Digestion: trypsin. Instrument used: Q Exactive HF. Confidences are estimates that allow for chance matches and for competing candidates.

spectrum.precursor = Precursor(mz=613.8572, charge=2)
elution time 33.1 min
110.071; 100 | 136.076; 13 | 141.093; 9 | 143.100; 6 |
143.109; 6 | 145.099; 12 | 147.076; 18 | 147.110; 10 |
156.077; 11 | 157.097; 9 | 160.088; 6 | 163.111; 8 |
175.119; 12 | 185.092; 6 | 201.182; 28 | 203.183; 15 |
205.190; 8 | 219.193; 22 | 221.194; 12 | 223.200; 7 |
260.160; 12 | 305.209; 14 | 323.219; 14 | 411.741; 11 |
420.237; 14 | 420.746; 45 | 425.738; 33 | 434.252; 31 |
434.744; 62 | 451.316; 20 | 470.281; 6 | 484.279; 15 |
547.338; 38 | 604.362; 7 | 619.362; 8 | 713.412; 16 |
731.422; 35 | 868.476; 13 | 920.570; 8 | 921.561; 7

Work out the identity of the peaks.
H immonium at 110.071, y1 at 147.076, int. PS-CO at 157.097, int. PS at 185.092, y2 at 260.160, b5-H2O(2+) at 425.738, b1 at 434.252, b5(2+) at 434.744, b6(2+) at 484.279, b2 at 547.338, b4-H2O at 713.412, b4 at 731.422, b5 at 868.476

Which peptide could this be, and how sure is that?
(itraq8)-EIPSHVLQ (98%)

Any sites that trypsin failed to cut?
Missed cleavages: none.

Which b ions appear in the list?
b1, b2, b4, b5 and b6.

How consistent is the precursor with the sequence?
With a calculated m/z of 613.8559, the error comes to +2.0 ppm.

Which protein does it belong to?
Elongin-C (C7M84_022329, A0A3R7NDT7), residues 68 to 75.